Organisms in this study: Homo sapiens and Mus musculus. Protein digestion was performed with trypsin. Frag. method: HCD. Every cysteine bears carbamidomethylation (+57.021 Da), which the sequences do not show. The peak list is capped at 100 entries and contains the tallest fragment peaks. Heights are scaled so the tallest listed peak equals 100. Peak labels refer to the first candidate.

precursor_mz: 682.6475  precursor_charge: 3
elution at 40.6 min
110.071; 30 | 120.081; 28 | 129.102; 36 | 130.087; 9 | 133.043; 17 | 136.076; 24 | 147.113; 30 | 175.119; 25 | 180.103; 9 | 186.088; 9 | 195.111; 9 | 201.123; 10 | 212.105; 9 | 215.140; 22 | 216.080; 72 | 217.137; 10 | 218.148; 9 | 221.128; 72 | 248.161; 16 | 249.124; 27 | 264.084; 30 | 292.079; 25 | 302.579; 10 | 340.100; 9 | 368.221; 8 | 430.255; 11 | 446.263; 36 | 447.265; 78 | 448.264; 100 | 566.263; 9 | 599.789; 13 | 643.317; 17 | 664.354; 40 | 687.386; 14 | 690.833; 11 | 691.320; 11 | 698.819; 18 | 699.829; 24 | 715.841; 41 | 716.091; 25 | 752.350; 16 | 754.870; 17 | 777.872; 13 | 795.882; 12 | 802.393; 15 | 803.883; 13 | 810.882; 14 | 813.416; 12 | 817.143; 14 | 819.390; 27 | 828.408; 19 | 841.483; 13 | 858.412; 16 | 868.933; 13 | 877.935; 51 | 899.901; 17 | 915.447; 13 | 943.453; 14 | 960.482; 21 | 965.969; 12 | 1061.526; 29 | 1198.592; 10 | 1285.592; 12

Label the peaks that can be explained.
175.119 = y1+ | 960.482 = y8+ | 1061.526 = y9+ | 1198.592 = y10+ | 599.789 = y10++ | 1285.592 = y11+ | 643.317 = y11++ | 828.408 = y14++ | 877.935 = y15++ | 943.453 = y16++ | 292.079 = b2+ | 813.416 = y7-H2O+ | 690.833 = y12-H2O++ | 754.870 = y13-H2O++ | 819.390 = y14-H2O++ | 868.933 = y15-H2O++ | 133.043 = a1+ | 264.084 = a2+ | 110.071 = immonium H

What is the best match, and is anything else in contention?
#1 CMVEQLSHTENTLQAER (prob. 0.99)